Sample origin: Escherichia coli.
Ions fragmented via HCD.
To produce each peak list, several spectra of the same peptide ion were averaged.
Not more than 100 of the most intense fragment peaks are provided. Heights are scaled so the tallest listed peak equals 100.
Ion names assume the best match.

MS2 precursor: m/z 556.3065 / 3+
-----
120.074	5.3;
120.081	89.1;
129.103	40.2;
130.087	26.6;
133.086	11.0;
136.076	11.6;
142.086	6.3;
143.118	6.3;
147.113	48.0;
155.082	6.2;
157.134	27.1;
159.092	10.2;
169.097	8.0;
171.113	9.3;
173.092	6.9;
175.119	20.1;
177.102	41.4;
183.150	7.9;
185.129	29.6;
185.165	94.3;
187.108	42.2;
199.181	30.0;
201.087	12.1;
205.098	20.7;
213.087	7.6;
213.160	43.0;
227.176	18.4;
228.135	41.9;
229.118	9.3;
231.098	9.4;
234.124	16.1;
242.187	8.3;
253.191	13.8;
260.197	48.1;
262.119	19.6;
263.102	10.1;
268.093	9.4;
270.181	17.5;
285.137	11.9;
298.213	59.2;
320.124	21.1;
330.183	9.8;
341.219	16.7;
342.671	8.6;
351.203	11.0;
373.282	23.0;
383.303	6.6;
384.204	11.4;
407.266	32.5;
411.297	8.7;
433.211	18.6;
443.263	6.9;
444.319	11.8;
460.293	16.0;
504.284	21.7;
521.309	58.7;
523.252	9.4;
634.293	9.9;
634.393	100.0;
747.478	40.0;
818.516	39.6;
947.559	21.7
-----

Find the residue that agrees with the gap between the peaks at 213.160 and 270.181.
Measured gap 57.021 versus residue mass 57.021: a match to glycine (G).

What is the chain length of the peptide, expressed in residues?
Residues: 15.

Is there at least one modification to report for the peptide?
The answer is no.

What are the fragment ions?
{"y1": 147.113, "y2": 260.197, "y3": 407.266, "y4": 521.309, "y5": 634.393, "y6": 747.478, "y7": 818.516, "y8": 947.559, "b2": 213.160, "b3": 270.181, "y1-H2O": 129.103, "y1-NH3": 130.087, "y4-NH3": 504.284, "a2": 185.165, "a3": 242.187, "int. IG-CO": 143.118, "int. AI-CO": 157.134, "int. IG": 171.113, "int. EA-CO": 173.092, "int. GF-CO": 177.102, "int. AI": 185.129, "int. II-CO": 199.181, "int. EA": 201.087, "int. GF": 205.098, "int. TE-H2O": 213.087, "int. II": 227.176, "int. IN": 228.135, "int. TE": 231.098, "int. NF-CO": 234.124, "int. NF": 262.119, "int. FD": 263.102, "int. AII": 298.213, "int. GFD": 320.124, "int. IIN": 341.219, "int. IGFD": 433.211, "Imm-F": 120.081}

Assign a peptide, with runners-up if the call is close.
* VIGFDSTEAIINFLK | very high

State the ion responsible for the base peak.
m/z 634.393: y5, the last 5 residues (INFLK), charge 1+.

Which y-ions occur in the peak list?
y1, y2, y3, y4, y5, y6, y7 and y8.

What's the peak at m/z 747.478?
The m/z 747.478 peak is y6, meaning the last 6 residues (IINFLK), charge 1+.